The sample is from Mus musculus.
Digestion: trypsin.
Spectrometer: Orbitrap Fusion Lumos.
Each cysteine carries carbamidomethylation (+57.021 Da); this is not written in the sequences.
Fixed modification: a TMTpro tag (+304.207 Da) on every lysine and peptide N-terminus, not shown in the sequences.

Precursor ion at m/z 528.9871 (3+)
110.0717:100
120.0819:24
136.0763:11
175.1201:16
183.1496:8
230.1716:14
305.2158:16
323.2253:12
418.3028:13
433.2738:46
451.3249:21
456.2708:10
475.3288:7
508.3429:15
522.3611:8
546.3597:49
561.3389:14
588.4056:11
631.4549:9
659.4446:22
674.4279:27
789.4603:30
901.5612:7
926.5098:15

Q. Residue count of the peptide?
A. The peptide has 11 residues.

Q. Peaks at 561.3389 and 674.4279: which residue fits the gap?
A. The gap equals 113.0890 and corresponds to leucine or isoleucine (L/I), which has a residue mass of 113.0841.

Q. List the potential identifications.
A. {"QLLHDLSVLSR": "confident"}

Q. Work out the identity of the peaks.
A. 175.1201 y1, 561.3389 y5, 674.4279 y6, 926.5098 y8, 433.2738 b1, 546.3597 b2, 659.4446 b3, 456.2708 b5²⁺, 631.4549 a3, 110.0717 imm H, 305.2158 whole tag

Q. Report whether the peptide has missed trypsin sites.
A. Missed cleavages: none.

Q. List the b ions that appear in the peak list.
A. b1, b2, b3 and b5.

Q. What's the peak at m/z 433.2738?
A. Ion b1 is the peak at m/z 433.2738: the first residue (Q), charge 1+.

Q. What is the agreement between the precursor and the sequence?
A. m/z (calc) = 528.9846; error = +4.7 ppm.